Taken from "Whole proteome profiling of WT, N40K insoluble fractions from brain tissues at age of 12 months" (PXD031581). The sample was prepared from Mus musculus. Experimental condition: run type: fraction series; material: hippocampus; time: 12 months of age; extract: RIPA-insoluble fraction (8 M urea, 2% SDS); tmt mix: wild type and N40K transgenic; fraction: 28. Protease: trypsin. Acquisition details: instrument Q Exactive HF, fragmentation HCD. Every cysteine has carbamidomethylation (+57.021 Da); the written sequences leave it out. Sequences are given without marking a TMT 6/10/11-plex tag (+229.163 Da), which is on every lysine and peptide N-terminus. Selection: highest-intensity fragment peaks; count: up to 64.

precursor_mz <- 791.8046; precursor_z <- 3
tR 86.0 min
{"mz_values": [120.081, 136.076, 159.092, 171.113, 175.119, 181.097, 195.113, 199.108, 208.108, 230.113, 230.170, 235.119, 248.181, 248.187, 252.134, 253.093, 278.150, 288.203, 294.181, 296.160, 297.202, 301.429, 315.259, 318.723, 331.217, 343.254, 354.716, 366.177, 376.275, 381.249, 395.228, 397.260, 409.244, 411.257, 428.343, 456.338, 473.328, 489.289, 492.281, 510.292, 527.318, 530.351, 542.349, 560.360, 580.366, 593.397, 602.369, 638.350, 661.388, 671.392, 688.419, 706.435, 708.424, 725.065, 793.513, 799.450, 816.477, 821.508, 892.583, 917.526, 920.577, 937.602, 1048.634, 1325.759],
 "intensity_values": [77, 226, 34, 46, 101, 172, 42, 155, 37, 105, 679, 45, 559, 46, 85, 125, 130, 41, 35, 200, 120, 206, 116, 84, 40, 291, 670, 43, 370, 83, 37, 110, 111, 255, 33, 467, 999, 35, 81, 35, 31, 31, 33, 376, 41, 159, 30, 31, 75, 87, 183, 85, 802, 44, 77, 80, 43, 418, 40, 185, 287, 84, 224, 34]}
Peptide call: LLHDLVQPPTITQQSPK
Est. probability: 99%
Monoisotopic mass: 2372.3833 Da; Precursor mass error: +3.6 ppm; Backbone bonds with an ion: 13 of 16; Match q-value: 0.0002; Organism: Mus musculus; Observed mass: 2372.392 Da; Order taken from the database: P8-I11
Fragment assignments:
473.328 → y2
708.424 → b4
230.170 → tag ion
354.716 → b4(2+)
456.338 → b2
821.508 → b5
560.360 → y3
376.275 → y1
343.254 → b1
920.577 → b6
411.257 → b5(2+)
1048.634 → b7
296.160 → int PPT
917.526 → y6
688.419 → y4
181.097 → int PT-H2O
593.397 → b3
199.108 → int PT
278.150 → int PPT-H2O
253.093 → int HD
297.202 → b3(2+)
315.259 → a1
409.244 → int PPTI
230.113 → int TQ
671.392 → y4-NH3
799.450 → y5-NH3
793.513 → a5
171.113 → int PT-CO
816.477 → y5
366.177 → int LHD
195.113 → int PP
892.583 → a6
510.292 → int PPTIT
1325.759 → y10
428.343 → a2
542.349 → y3-H2O
638.350 → int PPTITQ